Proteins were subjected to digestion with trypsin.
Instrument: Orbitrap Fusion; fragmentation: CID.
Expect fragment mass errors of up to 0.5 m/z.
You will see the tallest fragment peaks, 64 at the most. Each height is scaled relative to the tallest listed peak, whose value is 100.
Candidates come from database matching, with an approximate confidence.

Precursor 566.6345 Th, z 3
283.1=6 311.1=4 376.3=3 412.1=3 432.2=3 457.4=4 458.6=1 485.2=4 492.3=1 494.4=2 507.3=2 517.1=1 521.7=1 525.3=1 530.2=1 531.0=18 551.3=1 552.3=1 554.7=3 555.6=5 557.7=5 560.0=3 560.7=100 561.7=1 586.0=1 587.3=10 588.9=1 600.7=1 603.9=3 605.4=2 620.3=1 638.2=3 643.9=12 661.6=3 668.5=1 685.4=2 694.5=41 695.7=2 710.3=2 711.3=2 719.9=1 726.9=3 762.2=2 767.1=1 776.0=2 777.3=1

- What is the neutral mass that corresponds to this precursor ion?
  1696.882 Da, calculated as (m/z − 1.00728) × 3.

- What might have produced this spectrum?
  1. FYTLIPHDFGMK(+229.16) (99%)

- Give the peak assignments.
  - prec-H2O 3+, 560.7
- y10 2+, 694.5
- y7 2+, 531.0
- y9 2+, 643.9
- y8 2+ or b10-H2O 2+, 587.3
- a2, 283.1
- b2, 311.1
- b5, 638.2
- b3, 412.1
- y1, 376.3
- y11 2+, 776.0
- b8 2+, 494.4

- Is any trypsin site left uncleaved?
  None were missed.